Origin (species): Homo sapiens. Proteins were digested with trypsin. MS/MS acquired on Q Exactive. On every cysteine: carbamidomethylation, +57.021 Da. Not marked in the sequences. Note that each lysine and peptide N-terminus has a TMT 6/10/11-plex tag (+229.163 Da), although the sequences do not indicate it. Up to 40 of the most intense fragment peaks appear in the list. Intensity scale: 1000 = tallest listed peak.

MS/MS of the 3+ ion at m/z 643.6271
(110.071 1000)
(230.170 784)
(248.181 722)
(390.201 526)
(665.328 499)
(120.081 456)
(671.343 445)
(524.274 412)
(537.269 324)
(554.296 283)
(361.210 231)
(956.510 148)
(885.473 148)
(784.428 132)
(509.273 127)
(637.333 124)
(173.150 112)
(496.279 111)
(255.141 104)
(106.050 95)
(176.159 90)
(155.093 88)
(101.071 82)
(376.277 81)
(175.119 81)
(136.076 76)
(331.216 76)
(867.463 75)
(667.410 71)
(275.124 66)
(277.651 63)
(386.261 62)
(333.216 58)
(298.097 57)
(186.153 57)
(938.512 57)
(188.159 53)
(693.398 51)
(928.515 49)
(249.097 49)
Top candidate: MYFLTAHHCGM(+15.99)GTAS (prob. 0.90)
Elemental formula: C80[13C]4H126N21[15N]O24S3 | Precursor error: +0.7 ppm | Share of listed intensity explained: 53% | Cleavages seen: 7 of 14 | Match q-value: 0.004 | Protein match: Protease 1 (P15636) | Measured neutral mass: 1927.859 Da | Termini: one end was not made by the enzyme
What each peak is:
y1 +S	106.050
b1 +M	361.210
b2 +Y	524.274
b3 +F	671.343
b4 +L	784.428
b5 +T	885.473
b6 +A	956.510
b5-H2O	867.463
a1	333.216
a2	496.279
a6	928.515
internal HH	275.124
internal HC	298.097
immonium H	110.071
immonium F	120.081
immonium Y	136.076
intact tag	230.170